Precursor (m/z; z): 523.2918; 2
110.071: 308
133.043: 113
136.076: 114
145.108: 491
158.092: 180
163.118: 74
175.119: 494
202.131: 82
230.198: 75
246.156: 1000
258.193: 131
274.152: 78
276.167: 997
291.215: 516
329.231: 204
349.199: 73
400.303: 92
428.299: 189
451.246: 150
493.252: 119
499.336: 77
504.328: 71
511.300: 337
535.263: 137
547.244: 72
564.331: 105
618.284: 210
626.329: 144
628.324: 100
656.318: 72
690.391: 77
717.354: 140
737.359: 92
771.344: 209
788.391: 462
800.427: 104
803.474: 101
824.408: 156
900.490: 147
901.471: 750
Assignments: 175.119 [y1 +R], 246.156 [y2 +A], 547.244 [y5 +GED], 618.284 [y6 +A], 717.354 [y7 +V], 788.391 [y8 +A], 258.193 [b1 +[iTRAQ4plex]-L], 329.231 [b2 +A], 428.299 [b3 +V], 499.336 [b4 +A], 800.427 [b7 +GED], 158.092 [y1-17], 230.198 [a1], 400.303 [a3], 145.108 [tag ion]
Candidate: [iTRAQ4plex]-LAVAGEDAR
Assignment confidence: firm
Modified residues: an iTRAQ 4-plex tag on the N-terminus
Formula: C41[13C]3H76N13[15N]O15
Mass error: +0.5 ppm
Intensity explained: 43%
Cleavages seen: 6 of 8
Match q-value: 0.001
Protein: Coronin-7 (Coro7, Q9D2V7)
Taxon: Mus musculus
Order taken from the database: G5-D7

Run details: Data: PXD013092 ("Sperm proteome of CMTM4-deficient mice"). organism=Mus musculus. Enzyme used for proteolysis: trypsin. Which instrument? Q Exactive.